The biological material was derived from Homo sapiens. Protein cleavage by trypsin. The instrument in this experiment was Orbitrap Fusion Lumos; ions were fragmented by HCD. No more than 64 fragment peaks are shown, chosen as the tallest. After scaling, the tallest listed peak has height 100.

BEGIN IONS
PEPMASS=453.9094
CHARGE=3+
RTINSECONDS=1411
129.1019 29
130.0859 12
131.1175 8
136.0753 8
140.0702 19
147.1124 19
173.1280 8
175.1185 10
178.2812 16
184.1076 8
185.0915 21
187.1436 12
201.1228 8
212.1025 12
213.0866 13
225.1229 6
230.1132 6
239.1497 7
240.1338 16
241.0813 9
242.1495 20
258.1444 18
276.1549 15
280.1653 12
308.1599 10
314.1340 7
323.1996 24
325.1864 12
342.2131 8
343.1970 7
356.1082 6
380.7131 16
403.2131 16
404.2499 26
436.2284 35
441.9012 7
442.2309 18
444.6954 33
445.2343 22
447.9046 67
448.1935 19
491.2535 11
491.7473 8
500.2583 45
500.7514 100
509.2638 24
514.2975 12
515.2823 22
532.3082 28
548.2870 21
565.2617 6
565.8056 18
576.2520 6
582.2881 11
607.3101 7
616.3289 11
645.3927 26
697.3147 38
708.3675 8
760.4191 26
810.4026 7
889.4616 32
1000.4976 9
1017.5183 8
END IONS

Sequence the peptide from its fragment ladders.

The precursor ion (m/z 453.9094, charge 3+) has a neutral mass of 1358.706 Da.

y fragments, read from the C-terminus, starting with one water and one proton (19.018):
y1 147.1124: +128.0946 = K
y2 276.1549: +129.0425 = E
y3 404.2499: +128.0950 = K
y4 532.3082: +128.0583 = Q
y5 645.3927: +113.0845 = L/I
y6 760.4191: +115.0264 = D
y7 889.4616: +129.0425 = E
y8 1017.5183: +128.0567 = Q
Last y -> MH+ (whole peptide): 342.20 = a gap that could be R + W

b ladder, read from the N-terminal end, beginning with a proton (1.007):
b2 230.1132: +229.1059 = a gap that could be Q + T
b3 343.1970: +113.0838 = L/I

Combined: {229.1059}LQEDLQKEK. These steps give only the mass of each gap. Any L could be I.

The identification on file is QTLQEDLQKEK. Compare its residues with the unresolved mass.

229.1059 Da is QT, whose residues add up to 229.106.
The peptide's calculated mass is 1358.704 Da.

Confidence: secure
Fragment annotation:
129.1019	y(1)-H2O
130.0859	y(1)-NH3
147.1124	y(1)
212.1025	b(2)-H2O
213.0866	b(2)-NH3
230.1132	b(2)
242.1495	internal-LQ
258.1444	y(2)-H2O
276.1549	y(2)
323.1996	y(5)(2+)
325.1864	b(3)-H2O
343.1970	b(3)
380.7131	y(6)(2+)
404.2499	y(3)
436.2284	y(7)-H2O(2+)
445.2343	y(7)(2+)
447.9046	p-H2O(3+)
500.2583	y(8)-H2O(2+)
500.7514	y(8)-NH3(2+)
509.2638	y(8)(2+)
514.2975	y(4)-H2O
515.2823	y(4)-NH3
532.3082	y(4)
565.8056	y(9)(2+)
582.2881	b(5)-H2O
607.3101	b(10)(2+)
616.3289	y(10)(2+)
645.3927	y(5)
697.3147	b(6)-H2O
760.4191	y(6)
810.4026	b(7)-H2O
889.4616	y(7)
1000.4976	y(8)-NH3
1017.5183	y(8)